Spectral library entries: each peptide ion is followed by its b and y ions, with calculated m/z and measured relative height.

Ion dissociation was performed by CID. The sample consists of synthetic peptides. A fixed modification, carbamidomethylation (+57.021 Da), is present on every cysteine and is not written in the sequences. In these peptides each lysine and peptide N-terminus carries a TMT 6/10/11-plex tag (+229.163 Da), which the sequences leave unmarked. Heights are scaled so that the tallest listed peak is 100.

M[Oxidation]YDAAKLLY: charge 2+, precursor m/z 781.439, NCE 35
377.206 6 b1
540.269 4 b2
577.818 23 b6 2+
593.339 1 y8 2+
634.360 60 b7 2+
655.296 49 b3
690.902 85 b8 2+
726.333 10 b4
765.507 8 y4
797.370 3 b5
836.544 9 y5
907.581 100 y6
1022.608 10 y7
1185.672 17 y8

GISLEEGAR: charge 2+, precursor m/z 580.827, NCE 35
175.119 13 y1
246.156 2 y2
287.192 15 b1
303.178 55 y3
337.677 3 y6 2+
381.193 4 y7 2+
400.276 21 b2
432.220 80 y4
437.735 2 y8 2+
487.308 15 b3
561.263 50 y5
600.392 26 b4
674.347 11 y6
729.434 100 b5
761.379 30 y7
858.477 73 b6
874.463 12 y8
915.498 17 b7
986.536 26 b8

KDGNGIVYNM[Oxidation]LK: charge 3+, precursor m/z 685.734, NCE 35
351.731 10 b2 2+
375.723 2 y4 2+
376.276 17 y1
437.263 2 b4 2+
457.254 2 y5 2+
465.774 7 b5 2+
489.360 12 y2
506.789 5 y6 2+
522.316 27 b6 2+
563.331 2 y7 2+
571.850 28 b7 2+
587.428 2 b1
636.395 7 y3
648.863 1 y9 2+
653.382 100 b8 2+
677.374 3 y10 2+
702.455 2 b2
710.403 11 b9 2+
750.438 9 y4
759.477 2 b3
783.921 10 b10 2+
840.463 7 b11 2+
913.501 15 y5
930.541 1 b5
1012.570 5 y6
1043.625 4 b6
1142.693 6 b7
1353.740 2 y10

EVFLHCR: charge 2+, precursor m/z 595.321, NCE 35
175.119 22 y1
293.150 3 y4 2+
335.150 11 y2
359.213 81 b1
366.684 6 y5 2+
416.218 14 y6 2+
428.250 31 b5 2+
458.281 43 b2
472.209 22 y3
508.265 37 b6 2+
585.293 4 y4
605.350 26 b3
718.434 76 b4
732.361 64 y5
831.429 100 y6
855.493 38 b5
1015.523 61 b6